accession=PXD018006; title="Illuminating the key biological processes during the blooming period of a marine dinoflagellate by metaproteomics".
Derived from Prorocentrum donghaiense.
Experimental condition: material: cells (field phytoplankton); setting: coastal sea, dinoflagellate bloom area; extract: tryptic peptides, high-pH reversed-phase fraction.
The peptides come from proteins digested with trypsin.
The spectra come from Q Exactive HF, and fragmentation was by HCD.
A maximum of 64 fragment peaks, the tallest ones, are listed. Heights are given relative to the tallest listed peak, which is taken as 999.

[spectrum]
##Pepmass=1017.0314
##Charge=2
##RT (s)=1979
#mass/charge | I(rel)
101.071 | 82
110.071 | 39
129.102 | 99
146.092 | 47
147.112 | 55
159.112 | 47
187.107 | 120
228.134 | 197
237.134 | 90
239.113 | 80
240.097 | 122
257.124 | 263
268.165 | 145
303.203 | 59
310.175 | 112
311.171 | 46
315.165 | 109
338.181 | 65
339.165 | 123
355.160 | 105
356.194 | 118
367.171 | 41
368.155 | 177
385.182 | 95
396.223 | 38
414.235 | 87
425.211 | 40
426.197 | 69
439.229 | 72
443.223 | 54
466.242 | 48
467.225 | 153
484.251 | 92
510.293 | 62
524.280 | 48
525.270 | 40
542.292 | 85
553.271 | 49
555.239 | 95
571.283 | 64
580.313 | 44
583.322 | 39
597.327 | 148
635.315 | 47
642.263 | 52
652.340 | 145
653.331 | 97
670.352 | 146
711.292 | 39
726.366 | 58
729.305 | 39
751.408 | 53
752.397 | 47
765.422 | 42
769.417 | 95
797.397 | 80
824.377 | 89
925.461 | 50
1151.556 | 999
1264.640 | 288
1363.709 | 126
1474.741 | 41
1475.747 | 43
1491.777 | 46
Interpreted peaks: imm Q (101.07), y1-H2O+ (129.10), y1+ (147.11), a2+ (159.11), b2+ (187.11), internal VQ (228.13), internal QQ (257.12), b3-H2O+ (268.17), y2+ (310.18), internal SVQ (315.17), internal PEQ (355.16), internal VQQ (356.19), internal QQQ (385.18), b4-H2O+ (396.22), b4+ (414.24), internal PEQA (426.20), internal SVQQ (443.22), internal VQQQ (484.25), y4+ (510.29), b5-H2O+ (524.28), b5-NH3+ (525.27), b5+ (542.29), internal PEQAE (555.24), y5+ (597.33), b6-H2O+ (652.34), b6+ (670.35), y6+ (726.37), b7-H2O+ (751.41), b7-NH3+ (752.40), b7+ (769.42), y7+ (797.40), y8+ (925.46), y10+ (1151.56), y11+ (1264.64), y12+ (1363.71), y13-NH3+ (1474.74), y13-NH3+ isotope (1475.75), y13+ (1491.78)
Call: VSVQQQVIPEQAESSIYK - 99%
Modifications: none; Chemical formula: C89H145N23O31; Theoretical neutral mass: 2032.0477 Da; Backbone bonds with an ion: 13 of 17; Source protein: Band 7 domain-containing protein (PCOR1329_LOCUS34967, A0ABN9T3A1); Residues: 126-143; Observed mass: 2032.048 Da; Order not fixed by the main ion series: V1-S2, V3-Q4, P9-E10, S15-I16